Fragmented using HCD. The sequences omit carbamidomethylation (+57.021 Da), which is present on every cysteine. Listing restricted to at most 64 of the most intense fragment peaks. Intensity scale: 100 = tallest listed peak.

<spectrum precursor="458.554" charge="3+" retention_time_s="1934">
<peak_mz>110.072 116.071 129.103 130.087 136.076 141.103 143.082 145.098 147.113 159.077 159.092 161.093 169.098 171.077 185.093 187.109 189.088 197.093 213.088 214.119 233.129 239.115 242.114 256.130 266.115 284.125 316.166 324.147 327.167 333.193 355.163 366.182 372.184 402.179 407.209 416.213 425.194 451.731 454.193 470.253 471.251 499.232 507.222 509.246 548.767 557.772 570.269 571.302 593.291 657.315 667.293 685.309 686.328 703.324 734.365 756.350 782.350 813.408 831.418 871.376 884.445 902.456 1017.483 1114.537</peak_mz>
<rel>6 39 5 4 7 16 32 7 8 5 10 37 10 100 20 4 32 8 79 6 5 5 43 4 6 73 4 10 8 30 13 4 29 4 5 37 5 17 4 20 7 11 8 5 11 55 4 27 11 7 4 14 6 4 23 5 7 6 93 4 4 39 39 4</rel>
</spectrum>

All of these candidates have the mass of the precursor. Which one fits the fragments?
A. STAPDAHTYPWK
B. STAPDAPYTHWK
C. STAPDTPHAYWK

The answer is STAPDAPYTHWK, option B. b and y ions matched in the spectrum: 12 for A, 15 for B and 10 for C.

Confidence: 0.99
Peak labels:
* 110.072 = imm(H)
* 129.103 = y1-H2O
* 130.087 = y1-NH3
* 136.076 = imm(Y)
* 141.103 = internal AP-CO
* 147.113 = y1
* 159.092 = imm(W)
* 161.093 = a2
* 169.098 = internal AP
* 171.077 = b2-H2O
* 185.093 = internal PD-CO
* 189.088 = b2
* 213.088 = internal PD
* 239.115 = internal TH
* 242.114 = b3-H2O
* 284.125 = internal APD
* 316.166 = y2-NH3
* 324.147 = internal HW
* 333.193 = y2
* 355.163 = internal APDA
* 372.184 = y9^3
* 402.179 = internal YTH
* 407.209 = y6-H2O^2
* 416.213 = y6^2
* 425.194 = internal THW
* 451.731 = y7^2
* 454.193 = b5-H2O
* 470.253 = y3
* 499.232 = internal PYTH
* 509.246 = y8^2
* 548.767 = y9-H2O^2
* 557.772 = y9^2
* 571.302 = y4
* 593.291 = y10^2
* 685.309 = internal PYTHW
* 734.365 = y5
* 813.408 = y6-H2O
* 831.418 = y6
* 884.445 = y7-H2O
* 902.456 = y7
* 1017.483 = y8
* 1114.537 = y9